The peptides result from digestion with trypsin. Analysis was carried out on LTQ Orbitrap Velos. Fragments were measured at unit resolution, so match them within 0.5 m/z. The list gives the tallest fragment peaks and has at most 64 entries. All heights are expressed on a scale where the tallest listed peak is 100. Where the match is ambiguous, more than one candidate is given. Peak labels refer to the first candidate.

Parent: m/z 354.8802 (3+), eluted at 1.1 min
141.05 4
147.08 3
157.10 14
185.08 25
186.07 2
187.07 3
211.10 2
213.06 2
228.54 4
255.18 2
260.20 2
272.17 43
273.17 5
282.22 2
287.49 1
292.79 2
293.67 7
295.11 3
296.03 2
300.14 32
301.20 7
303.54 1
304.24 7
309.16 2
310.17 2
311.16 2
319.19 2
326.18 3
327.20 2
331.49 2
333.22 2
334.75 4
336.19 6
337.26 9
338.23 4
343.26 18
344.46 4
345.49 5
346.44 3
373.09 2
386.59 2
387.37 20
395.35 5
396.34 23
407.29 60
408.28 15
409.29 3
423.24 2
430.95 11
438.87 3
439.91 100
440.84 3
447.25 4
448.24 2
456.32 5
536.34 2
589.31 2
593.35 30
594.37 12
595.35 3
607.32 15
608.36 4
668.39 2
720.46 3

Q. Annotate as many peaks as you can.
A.
ion	m/z
a2 or y1-H2O	157.10
b2	185.08
y2-NH3	255.18
y2	272.17
b6++	304.24
y6++	334.75
y3	343.26
b8-H2O++	387.37
b4	395.35
b8++	396.34
y8-H2O++	430.95
y8++	439.91
y4	456.32
b6-H2O	589.31
b6	607.32
b6 isotope	608.36
y6	668.39
b7	720.46

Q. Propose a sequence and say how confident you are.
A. ALPLPDLAPR
Match probability: 99%

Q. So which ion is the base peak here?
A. m/z 439.91: y8++, the last 8 residues (PLPDLAPR), charge 2+.

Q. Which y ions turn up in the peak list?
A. y2, y3, y4, y6 and y8.

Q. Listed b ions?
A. b2, b4, b6, b7 and b8.

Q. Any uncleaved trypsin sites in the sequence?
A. Zero.